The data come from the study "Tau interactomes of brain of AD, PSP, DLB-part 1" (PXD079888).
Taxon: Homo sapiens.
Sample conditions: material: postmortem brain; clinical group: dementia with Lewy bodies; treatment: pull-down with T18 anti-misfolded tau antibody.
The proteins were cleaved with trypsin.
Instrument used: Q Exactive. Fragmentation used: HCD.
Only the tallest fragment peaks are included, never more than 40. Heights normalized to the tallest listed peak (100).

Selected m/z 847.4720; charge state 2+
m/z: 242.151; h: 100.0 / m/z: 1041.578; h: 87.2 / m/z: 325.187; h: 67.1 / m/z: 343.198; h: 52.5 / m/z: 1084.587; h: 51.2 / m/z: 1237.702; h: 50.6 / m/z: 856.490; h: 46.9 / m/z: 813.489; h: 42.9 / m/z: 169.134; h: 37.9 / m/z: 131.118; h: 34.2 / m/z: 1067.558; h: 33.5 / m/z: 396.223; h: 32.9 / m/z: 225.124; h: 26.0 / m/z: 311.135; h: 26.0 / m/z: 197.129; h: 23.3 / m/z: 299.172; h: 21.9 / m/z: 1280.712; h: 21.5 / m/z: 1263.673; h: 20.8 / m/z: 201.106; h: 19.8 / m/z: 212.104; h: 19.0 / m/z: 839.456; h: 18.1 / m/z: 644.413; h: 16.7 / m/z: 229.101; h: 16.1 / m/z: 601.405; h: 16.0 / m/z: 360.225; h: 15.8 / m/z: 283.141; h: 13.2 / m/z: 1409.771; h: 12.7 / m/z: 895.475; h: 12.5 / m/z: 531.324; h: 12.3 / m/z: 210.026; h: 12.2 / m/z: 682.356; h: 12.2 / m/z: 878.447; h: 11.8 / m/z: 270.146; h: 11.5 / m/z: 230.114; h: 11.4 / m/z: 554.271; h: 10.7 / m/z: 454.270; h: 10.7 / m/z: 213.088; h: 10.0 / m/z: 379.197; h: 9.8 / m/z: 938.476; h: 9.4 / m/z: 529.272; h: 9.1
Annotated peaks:
* 169.134 = internal PV-CO
* 197.129 = internal PV
* 201.106 = internal PM-CO
* 212.104 = internal QT-H2O
* 213.088 = internal PD
* 225.124 = b2-NH3+
* 229.101 = internal PM
* 230.114 = internal QT
* 242.151 = b2+
* 270.146 = internal TAP
* 325.187 = b3-H2O+
* 343.198 = b3+
* 360.225 = y3+
* 396.223 = b4-H2O+
* 531.324 = y4+
* 644.413 = y5+
* 839.456 = y7-NH3+
* 856.490 = y7+
* 1067.558 = y9-NH3+
* 1084.587 = y9+
* 1263.673 = y11-NH3+
* 1280.712 = y11+
Sequences that fit: {"LQTAPVPMPDLK(carb)NVK": "90%"}
Mods: carbamylation on K12; Elemental formula: C75H128N20O22S; Monoisotopic mass: 1692.9233 Da; Precursor mass error: +3.6 ppm; Matched intensity: 62%; Bond coverage: 8 of 14; Protein: Microtubule-associated protein tau (MAPT, P10636); Location: 560-574; Protein's organism: Homo sapiens; Residues the ladder does not order: L1-Q2, P5-V6, P7-M8, P9-D10, N13-K15